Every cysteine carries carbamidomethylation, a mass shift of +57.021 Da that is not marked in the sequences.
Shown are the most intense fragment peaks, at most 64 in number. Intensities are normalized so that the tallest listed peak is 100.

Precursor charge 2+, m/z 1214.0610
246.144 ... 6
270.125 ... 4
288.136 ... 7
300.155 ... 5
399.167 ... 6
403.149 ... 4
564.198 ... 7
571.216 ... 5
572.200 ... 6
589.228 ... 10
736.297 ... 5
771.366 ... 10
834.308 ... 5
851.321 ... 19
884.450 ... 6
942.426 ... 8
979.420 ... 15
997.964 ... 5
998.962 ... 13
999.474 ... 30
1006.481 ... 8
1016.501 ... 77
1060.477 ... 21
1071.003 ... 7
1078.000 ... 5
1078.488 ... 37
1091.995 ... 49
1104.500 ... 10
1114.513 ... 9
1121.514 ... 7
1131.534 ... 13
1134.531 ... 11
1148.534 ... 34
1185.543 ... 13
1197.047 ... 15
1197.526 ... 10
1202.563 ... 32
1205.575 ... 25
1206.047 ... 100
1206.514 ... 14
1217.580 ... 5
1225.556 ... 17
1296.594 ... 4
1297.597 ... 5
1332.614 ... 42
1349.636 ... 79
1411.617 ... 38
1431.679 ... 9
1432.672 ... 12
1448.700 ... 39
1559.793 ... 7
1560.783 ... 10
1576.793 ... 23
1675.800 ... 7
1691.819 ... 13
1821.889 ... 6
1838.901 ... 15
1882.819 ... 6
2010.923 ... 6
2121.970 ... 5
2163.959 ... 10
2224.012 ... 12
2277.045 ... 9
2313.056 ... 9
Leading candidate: WTEGDFDKVFADGREELGEIN, high
PTMs: none
Calculated mass: 2426.1026 Da
From protein: Scytalone dehydratase-like domain-containing protein (SMACR_02101, A0A8S8ZLP5)
Precursor neutral mass: 2426.107 Da
Residues the ladder does not order: W1-T2, G4-D5, G13-E16, L17-E19, I20-N21
Interpreted peaks: 246.14 y2, 270.13 b2-H2O, 288.14 b2, 300.16 int(ELG), 399.17 b3-H2O, 403.15 int(TEGD), 571.22 b5-H2O, 589.23 b5, 736.30 b6, 851.32 b7, 979.42 b8, 999.47 y9-NH3, 1016.50 y9, 1060.48 b9-H2O, 1078.49 b9, 1114.51 y10-NH3, 1131.53 y10, 1185.54 y11-NH3, 1202.56 y11, 1225.56 b10, 1296.59 b11, 1297.60 b11 13C, 1332.61 y12-NH3, 1349.64 y12, 1411.62 b12, 1431.68 y13-NH3, 1432.67 y13-NH3 13C, 1448.70 y13, 1559.79 y14-NH3, 1576.79 y14, 1691.82 y15, 1821.89 y16-NH3, 1838.90 y16, 1882.82 b16, 2010.92 y18, 2121.97 y19-H2O, 2163.96 b19-H2O, 2224.01 y20-NH3, 2277.05 b20-H2O

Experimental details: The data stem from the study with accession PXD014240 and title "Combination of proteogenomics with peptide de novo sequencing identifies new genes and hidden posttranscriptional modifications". The sample material stems from Sordaria macrospora. Sample conditions: strain: R19027 (wild type); genotype: wild type; genome: PRJNA391581; material: mycelium; time: 7 days; medium: BMM liquid medium; method: trypsin digestion, pH 8. The enzyme used for digestion was trypsin.